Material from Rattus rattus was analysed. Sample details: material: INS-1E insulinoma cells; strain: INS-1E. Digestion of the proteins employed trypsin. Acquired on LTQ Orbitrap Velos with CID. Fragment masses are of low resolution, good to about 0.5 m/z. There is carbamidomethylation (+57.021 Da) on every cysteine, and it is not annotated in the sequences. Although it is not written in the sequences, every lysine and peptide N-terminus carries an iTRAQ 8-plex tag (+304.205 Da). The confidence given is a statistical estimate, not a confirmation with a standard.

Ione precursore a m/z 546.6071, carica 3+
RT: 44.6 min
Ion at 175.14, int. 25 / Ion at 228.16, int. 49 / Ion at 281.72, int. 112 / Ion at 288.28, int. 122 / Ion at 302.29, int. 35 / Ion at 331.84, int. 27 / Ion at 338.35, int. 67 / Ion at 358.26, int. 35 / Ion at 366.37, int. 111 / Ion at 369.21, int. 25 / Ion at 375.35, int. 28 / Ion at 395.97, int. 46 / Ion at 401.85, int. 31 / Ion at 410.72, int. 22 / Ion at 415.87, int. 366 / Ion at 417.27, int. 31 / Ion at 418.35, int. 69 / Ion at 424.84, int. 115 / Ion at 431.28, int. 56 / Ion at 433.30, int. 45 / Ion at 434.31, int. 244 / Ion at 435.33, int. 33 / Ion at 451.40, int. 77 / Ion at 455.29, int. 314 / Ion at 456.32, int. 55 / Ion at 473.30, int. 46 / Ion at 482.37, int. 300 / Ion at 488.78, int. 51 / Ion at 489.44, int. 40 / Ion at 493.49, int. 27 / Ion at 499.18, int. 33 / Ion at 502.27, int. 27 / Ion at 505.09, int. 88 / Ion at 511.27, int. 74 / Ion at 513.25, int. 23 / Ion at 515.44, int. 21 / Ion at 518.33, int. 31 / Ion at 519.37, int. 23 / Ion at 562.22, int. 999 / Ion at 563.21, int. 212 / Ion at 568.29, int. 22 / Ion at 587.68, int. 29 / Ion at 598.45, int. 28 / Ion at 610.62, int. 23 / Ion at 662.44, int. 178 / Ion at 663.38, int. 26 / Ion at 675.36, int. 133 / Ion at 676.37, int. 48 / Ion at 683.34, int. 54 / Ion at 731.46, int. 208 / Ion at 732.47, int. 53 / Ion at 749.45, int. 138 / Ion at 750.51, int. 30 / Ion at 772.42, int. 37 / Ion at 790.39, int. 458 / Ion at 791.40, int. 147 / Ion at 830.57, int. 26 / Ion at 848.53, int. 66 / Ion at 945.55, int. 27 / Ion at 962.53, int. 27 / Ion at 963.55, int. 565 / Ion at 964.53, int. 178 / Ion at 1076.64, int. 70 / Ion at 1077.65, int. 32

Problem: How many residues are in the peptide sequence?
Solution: 13 residues in total.

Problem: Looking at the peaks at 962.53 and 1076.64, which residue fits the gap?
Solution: The distance between the peaks is 114.11, which fits the residue mass of asparagine (N), 114.04.

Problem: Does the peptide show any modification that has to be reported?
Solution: Nope.

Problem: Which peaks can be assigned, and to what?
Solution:
175.14,y1 +R
562.22,y5
281.72,y5^2+
790.39,y8 +GGN
418.35,b1 +L
848.53,b5
962.53,b7 +GG
1076.64,b8 +N
431.28,y4-NH3
772.42,y8-H2O
945.55,b7-NH3
563.21,y5 13C
1077.65,b8 13C

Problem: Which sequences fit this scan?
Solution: LRCGGGGNNSADR (prob. 0.95)

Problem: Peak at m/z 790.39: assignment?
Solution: m/z 790.39 represents y8, namely the last 8 residues (GGNNSADR), charge 1+.

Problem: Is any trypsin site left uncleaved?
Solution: Count: 1. Location: after R2.

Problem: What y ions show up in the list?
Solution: y1, y5 and y8.

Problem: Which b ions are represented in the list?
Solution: b1, b5, b7 and b8.